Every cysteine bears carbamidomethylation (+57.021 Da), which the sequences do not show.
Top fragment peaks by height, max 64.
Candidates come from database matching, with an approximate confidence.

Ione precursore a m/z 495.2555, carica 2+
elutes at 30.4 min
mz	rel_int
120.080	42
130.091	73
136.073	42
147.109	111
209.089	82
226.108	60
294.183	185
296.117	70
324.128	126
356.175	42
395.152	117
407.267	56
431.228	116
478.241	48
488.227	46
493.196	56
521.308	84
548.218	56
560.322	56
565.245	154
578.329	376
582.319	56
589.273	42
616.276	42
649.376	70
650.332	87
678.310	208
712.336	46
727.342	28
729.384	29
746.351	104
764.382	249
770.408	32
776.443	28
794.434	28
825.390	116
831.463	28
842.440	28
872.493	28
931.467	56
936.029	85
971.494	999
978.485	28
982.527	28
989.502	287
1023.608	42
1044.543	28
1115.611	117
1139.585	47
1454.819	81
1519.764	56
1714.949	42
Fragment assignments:
294.183 → y2 +FK
407.267 → y3 +I
521.308 → y4 +N
578.329 → y5 +G
649.376 → y6 +A
764.382 → y7 +D
431.228 → y8 2+ +P
209.089 → b2-NH3
395.152 → b4-NH3
565.245 → b6-H2O
678.310 → b7-H2O
825.390 → b8-H2O
989.502 → parent
120.080 → F immonium
Sequences that fit:
1. QPDAGNIFK (99%)
PTMs: none
Calculated mass: 988.4978 Da
Error: -1.4 ppm
Backbone bonds with an ion: 7 of 8
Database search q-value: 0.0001
Protein's organism: Mus musculus
Observed mass: 988.496 Da
Residues whose order the peaks leave open: F8-K9

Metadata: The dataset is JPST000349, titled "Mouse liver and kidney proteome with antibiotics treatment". Organism(s): Mus musculus. Protein digestion was performed with trypsin. For these measurements the instrument was TripleTOF 5600.